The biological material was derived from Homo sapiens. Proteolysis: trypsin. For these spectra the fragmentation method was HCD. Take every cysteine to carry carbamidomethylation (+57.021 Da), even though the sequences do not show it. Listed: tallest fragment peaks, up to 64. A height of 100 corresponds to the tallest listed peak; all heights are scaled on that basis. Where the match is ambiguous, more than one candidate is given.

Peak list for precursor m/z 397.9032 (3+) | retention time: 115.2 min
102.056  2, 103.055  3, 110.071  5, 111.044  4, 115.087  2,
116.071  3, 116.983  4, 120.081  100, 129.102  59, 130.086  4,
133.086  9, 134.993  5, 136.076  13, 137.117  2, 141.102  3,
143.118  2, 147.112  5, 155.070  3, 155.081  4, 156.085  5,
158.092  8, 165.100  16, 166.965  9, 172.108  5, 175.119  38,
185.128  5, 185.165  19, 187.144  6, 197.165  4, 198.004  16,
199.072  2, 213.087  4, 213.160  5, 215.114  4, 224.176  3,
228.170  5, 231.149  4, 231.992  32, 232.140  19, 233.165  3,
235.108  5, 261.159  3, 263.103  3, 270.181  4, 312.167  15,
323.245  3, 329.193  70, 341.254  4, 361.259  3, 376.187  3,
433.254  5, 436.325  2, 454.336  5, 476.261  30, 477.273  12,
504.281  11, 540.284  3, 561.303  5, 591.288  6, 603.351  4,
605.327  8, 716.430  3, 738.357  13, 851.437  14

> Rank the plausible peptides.
LVKLFDFPGR
Confidence: 99%
Next best: none found

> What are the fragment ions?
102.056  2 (none), 103.055  3 (none), 110.071  5 (none), 111.044  4 (none), 115.087  2 (none),
116.071  3 (none), 116.983  4 (none), 120.081  100 (imm(F)), 129.102  59 (none), 130.086  4 (none),
133.086  9 (none), 134.993  5 (none), 136.076  13 (none), 137.117  2 (none), 141.102  3 (none),
143.118  2 (none), 147.112  5 (none), 155.070  3 (none), 155.081  4 (internal PG), 156.085  5 (none),
158.092  8 (y1-NH3), 165.100  16 (y3(2+)), 166.965  9 (none), 172.108  5 (none), 175.119  38 (y1),
185.128  5 (none), 185.165  19 (a2), 187.144  6 (none), 197.165  4 (none), 198.004  16 (none),
199.072  2 (none), 213.087  4 (none), 213.160  5 (b2), 215.114  4 (y2-NH3), 224.176  3 (none),
228.170  5 (internal VK), 231.149  4 (none), 231.992  32 (none), 232.140  19 (y2), 233.165  3 (internal LF-CO),
235.108  5 (internal FD-CO), 261.159  3 (internal LF), 263.103  3 (internal FD), 270.181  4 (none), 312.167  15 (y3-NH3),
323.245  3 (b3-H2O), 329.193  70 (y3), 341.254  4 (b3), 361.259  3 (none), 376.187  3 (internal LFD),
433.254  5 (none), 436.325  2 (b4-H2O), 454.336  5 (b4), 476.261  30 (y4), 477.273  12 (none),
504.281  11 (internal KLFD), 540.284  3 (none), 561.303  5 (none), 591.288  6 (y5), 603.351  4 (none),
605.327  8 (none), 716.430  3 (b6), 738.357  13 (y6), 851.437  14 (y7)